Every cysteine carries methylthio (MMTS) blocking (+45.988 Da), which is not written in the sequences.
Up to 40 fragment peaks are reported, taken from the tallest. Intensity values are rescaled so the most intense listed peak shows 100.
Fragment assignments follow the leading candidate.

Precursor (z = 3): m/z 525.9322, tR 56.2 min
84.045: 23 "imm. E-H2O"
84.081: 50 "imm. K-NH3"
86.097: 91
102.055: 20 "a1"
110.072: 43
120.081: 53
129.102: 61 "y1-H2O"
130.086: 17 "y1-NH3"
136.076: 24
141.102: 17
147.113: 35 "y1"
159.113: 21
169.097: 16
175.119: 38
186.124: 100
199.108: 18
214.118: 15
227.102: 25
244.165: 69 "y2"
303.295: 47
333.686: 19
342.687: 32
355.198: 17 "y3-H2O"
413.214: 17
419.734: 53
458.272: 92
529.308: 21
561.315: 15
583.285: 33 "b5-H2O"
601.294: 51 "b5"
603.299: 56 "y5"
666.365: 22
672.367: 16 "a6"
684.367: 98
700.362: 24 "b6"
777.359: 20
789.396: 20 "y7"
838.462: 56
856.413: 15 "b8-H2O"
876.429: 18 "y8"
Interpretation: EREVSVSSVTEEPK
Probability: 0.90
Mods: none
Formula: C65H110N18O27
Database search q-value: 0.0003
Protein match: Protein ELYS (Ahctf1, Q8CJF7)
Stretches of unproven order: E1-S5, S8-V9, T10-E12

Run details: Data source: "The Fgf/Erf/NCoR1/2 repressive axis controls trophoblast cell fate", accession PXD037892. organism=Mus musculus. Experimental condition: strain: TSGFP trophoblast stem cell line; material: trophoblast stem cells; genotype: Tbl1x-3xFlag overexpression; treatment: PD0325901; dose: 3 µM; extract: anti-FLAG co-immunoprecipitation of nuclear extract, on-bead digest; method: Q Exactive HF. The digestion used trypsin. The fragmentation method was HCD.